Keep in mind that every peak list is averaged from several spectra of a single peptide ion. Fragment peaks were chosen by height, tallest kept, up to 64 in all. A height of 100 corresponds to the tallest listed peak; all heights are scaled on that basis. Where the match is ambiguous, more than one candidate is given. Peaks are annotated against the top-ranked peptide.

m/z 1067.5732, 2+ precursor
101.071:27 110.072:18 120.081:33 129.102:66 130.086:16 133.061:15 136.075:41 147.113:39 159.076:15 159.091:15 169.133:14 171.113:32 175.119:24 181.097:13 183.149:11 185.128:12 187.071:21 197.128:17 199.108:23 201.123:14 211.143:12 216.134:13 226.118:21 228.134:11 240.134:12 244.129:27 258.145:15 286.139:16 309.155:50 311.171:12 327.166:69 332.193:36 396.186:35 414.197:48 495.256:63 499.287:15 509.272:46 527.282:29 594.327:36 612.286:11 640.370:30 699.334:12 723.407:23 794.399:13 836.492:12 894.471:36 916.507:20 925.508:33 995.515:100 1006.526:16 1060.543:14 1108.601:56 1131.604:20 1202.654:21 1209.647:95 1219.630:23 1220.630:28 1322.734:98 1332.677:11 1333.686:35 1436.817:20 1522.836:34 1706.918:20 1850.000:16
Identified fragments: imm Q 101.071, y(1)-H2O+ 129.102, y(1)-NH3+ 130.086, imm Y 136.075, y(1)+ 147.113, a(2)+ 159.076, int(VP-CO) 169.133, int(AV) 171.113, int(PT-H2O) 181.097, b(2)+ 187.071, int(VP) 197.128, int(PT) 199.108, int(SI) 201.123, a(3)+ 258.145, b(3)+ 286.139, int(PTQ-H2O) 309.155, int(PTQ) 327.166, y(3)+ 332.193, int(PTQS) 414.197, y(4)+ 495.256, int(PTQSI) 527.282, y(5)+ 594.327, int(PTQSIL) 640.370, b(7)+ 699.334, b(8)-H2O+ 794.399, y(8)+ 894.471, y(17)-NH3++ 916.507, b(9)+ 925.508, y(9)+ 995.515, y(10)+ 1108.601, y(11)+ 1209.647, y(12)+ 1322.734, y(14)+ 1522.836
Interpretation: N[Deamidated]AVPTQSILTITSNVVYGQK (0.99)
Modifications: deamidation on N1
Chemical formula: C94H156N24O32
Source protein: PFL-like enzyme TdcE (tdcE, P42632)
Position in protein: 601-620

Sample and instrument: Organism(s): Escherichia coli. Precursors were fragmented using HCD.